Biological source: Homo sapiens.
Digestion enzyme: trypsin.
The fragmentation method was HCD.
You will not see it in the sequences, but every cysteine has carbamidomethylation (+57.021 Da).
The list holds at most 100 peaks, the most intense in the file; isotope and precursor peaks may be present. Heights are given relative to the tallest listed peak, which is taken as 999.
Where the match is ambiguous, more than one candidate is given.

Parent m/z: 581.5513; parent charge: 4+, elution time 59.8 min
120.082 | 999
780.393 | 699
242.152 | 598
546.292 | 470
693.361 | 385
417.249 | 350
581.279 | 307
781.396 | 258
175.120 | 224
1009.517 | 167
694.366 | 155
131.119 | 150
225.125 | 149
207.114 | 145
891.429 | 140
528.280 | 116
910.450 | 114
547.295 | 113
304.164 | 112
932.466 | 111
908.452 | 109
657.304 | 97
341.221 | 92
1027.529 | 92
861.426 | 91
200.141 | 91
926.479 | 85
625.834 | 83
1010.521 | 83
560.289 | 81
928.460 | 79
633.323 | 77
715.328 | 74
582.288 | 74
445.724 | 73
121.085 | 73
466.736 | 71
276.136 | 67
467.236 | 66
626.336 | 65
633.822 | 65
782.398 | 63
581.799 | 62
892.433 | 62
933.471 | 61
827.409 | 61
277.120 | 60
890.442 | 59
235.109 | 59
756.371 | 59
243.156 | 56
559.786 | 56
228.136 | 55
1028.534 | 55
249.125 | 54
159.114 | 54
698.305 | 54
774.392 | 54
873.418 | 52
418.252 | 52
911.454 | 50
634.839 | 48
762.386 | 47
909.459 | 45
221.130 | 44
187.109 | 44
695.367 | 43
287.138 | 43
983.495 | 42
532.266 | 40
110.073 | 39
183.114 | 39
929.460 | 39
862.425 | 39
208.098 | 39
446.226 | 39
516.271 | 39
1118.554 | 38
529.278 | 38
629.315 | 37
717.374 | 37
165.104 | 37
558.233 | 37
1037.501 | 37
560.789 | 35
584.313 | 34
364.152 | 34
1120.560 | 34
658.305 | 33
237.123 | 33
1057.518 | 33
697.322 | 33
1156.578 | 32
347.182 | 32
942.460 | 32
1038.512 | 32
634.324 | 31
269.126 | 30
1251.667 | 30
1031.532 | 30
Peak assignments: y1 (175.120), y2 (304.164), y3 (417.249), y4 (546.292), y5 (693.361), y5^2 (347.182), y6 (780.393), y7 (908.452), y9 (1156.578), b2 (242.152), b3 (341.221), b11^2 (584.313), b12^2 (634.839), y2-NH3 (287.138), y4-H2O (528.280), y6-H2O (762.386), y7-H2O (890.442), y7-NH3 (891.429), y7-H2O^2 (445.724), b2-NH3 (225.125), b12-H2O^2 (625.834), int VS-CO (159.114), int VS (187.109), int QV-CO (200.141), int SF-CO (207.114), int TF-CO (221.130), int QV (228.136), int SF (235.109), int TF (249.125), int FQ (276.136), int FE (277.120), int SFE (364.152), imm H (110.073), imm F (120.082), imm F M+1 (121.085), b2 M+1 (243.156), y3 M+1 (418.252), y7-H2O^2 M+1 (446.226), y4 M+1 (547.295), b12-H2O^2 M+1 (626.336), y5 M+1 (694.366), y5 M+2 (695.367), y6 M+1 (781.396), y6 M+2 (782.398), y7-NH3 M+1 (892.433), y7 M+1 (909.459)
First choice: IQVSEGFHVGLTFQSFEIER
Estimated probability: 99%
Modifications: none
Formula: C106H159N27O32
Share of listed intensity explained: 66%
Protein's organism: Homo sapiens
Precursor neutral mass: 2322.176 Da
Order not shown by the fragments: I1-Q2, S4-L11
Probable second peptide in the scan: TEEVKQDKDDIINIFSVASGHLYER [z=5] - y5 (717.374), y6 (774.392), y7 (861.426), y8 (932.466), y9 (1031.532)